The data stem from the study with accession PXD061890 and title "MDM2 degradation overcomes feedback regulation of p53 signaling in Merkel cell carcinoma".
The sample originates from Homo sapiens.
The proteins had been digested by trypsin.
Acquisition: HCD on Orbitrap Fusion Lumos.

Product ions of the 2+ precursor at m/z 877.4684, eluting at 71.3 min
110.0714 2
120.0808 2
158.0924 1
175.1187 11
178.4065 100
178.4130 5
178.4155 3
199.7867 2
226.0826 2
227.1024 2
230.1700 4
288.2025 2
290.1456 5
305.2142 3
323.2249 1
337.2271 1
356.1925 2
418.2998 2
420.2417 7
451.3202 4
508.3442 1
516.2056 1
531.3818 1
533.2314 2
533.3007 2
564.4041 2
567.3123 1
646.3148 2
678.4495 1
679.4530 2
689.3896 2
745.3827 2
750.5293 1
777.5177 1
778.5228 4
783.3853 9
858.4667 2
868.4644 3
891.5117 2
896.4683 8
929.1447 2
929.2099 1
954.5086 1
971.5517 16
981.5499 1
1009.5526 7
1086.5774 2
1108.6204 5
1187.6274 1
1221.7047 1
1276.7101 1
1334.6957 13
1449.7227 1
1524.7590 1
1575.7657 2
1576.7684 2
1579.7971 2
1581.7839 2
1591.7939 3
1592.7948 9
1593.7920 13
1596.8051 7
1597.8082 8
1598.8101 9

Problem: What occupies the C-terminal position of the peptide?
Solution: R (arginine).

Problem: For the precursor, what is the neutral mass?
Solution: 1752.922 Da, which is the difference m/z − 1.00728 multiplied by 2.

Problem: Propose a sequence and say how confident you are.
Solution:
1) [TMTpro]-DFTDLIVINEDR [very strong]

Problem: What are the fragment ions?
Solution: 120.0808 F immonium; 158.0924 y1-NH3; 175.1187 y1; 290.1456 y2; 305.2142 cleaved tag; 420.2417 b1; 516.2056 y4-NH3; 533.2314 y4; 567.3123 b2; 646.3148 y5; 745.3827 y6; 783.3853 b4; 858.4667 y7; 868.4644 precursor-H2O++; 896.4683 b5; 971.5517 y8; 1009.5526 b6; 1086.5774 y9; 1108.6204 b7; 1187.6274 y10; 1221.7047 b8; 1334.6957 y11

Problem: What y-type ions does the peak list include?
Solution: y1, y2, y4, y5, y6, y7, y8, y9, y10 and y11.

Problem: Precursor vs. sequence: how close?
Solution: +0.2 ppm, based on a calculated m/z of 877.4682.